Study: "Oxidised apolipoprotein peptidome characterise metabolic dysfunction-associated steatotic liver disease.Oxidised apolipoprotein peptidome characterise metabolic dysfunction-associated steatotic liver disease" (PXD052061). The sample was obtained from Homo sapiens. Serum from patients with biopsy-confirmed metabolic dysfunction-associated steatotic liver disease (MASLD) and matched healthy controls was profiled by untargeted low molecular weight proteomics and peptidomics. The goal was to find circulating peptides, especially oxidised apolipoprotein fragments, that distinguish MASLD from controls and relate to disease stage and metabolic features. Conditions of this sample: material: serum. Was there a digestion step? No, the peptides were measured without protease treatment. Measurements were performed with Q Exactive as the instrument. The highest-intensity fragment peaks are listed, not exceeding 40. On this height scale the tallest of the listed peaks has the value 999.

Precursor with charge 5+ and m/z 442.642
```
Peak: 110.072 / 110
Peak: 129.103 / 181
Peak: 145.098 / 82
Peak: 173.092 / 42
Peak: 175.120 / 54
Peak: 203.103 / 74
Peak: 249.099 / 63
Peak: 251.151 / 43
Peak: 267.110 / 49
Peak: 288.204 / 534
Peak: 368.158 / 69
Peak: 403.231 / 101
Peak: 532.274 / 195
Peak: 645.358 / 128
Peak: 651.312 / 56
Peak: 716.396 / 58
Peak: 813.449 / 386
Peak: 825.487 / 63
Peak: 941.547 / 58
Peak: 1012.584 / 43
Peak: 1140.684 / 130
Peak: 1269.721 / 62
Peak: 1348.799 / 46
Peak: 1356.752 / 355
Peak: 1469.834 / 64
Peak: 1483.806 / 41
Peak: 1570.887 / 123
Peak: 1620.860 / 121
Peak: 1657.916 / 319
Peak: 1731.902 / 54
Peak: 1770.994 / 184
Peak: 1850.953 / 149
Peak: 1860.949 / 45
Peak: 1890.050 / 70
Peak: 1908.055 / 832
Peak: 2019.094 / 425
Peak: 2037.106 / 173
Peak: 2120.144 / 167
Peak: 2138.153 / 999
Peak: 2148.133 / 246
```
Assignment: ATEHLSTLSEKAKPALEDLR, probability 99%
PTMs: none | Calculated monoisotopic mass: 2208.1750 Da | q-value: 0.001 | Protein match: Apolipoprotein A-I (APOA1, P02647) | Residues: 220-239 | Taxon: Homo sapiens | Neutral mass: 2208.174 Da | Residues whose order the peaks leave open: none
Fragment ions: immonium H at 110.072 | a2 at 145.098 | b2 at 173.092 | y1 at 175.120 | int(EH-H2O) at 249.099 | int(HL) at 251.151 | int(EH) at 267.110 | y2 at 288.204 | int(TEH) at 368.158 | y3 at 403.231 | y4 at 532.274 | y5 at 645.358 | y6 at 716.396 | y7 at 813.449 | y8 at 941.547 | y9 at 1012.584 | y10 at 1140.684 | y11 at 1269.721 | y12 at 1356.752 | y13 at 1469.834 | y14 at 1570.887 | y15 at 1657.916 | y16 at 1770.994 | y17-H2O at 1890.050 | y17 at 1908.055 | y18-H2O at 2019.094 | y18 at 2037.106 | y19-H2O at 2120.144 | y19 at 2138.153